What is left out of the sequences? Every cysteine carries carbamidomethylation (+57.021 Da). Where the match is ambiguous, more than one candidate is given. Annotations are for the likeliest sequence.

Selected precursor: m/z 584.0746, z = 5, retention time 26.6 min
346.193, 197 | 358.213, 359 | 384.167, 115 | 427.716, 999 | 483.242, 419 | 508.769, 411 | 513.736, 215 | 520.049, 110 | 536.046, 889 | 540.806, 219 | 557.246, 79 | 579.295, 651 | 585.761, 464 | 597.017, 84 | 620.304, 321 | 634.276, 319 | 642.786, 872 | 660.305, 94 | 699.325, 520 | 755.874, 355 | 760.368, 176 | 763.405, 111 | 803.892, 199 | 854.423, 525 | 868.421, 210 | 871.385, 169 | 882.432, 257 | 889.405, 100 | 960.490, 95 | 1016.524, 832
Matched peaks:
ion	m/z
y5	483.24
y6	620.30
y8	854.42
y8 2+	427.72
y10 2+	513.74
y11 2+	557.25
y12 2+	585.76
y13 2+	642.79
y14 2+	699.33
y15 2+	755.87
y17 2+	868.42
y17 3+	579.30
b9	889.41
y13-NH3 2+	634.28
b9-H2O	871.39
Hits:
- INSETASGEYEPQIINGSGDPHHHGGGR (strong)
Elemental formula: C121H182N40O45; Share of listed intensity explained: 60%; Observed mass: 2915.337 Da

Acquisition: Sample species: Arabidopsis thaliana. Experimental condition: strain: Col-0; time: 2.5 weeks growth; medium: soil, 16 hour photoperiod. Cleaved with trypsin. Which instrument? Q Exactive.